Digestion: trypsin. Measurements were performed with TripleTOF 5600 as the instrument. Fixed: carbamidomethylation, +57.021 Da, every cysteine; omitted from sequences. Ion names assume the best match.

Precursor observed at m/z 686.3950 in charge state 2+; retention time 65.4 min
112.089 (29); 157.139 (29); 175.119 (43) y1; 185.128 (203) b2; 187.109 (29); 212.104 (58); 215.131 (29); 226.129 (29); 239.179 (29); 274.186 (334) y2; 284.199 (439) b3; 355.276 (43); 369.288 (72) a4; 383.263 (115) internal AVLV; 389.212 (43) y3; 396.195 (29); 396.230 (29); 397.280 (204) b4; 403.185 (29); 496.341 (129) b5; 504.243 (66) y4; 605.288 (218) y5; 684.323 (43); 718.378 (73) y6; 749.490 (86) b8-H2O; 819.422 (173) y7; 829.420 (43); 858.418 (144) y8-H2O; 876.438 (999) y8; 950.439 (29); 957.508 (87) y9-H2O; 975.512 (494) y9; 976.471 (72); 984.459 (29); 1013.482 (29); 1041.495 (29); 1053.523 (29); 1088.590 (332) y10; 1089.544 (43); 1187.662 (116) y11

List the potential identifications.
IAVLVGTITDDVR 95%

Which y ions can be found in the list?
y1, y2, y3, y4, y5, y6, y7, y8, y9, y10 and y11.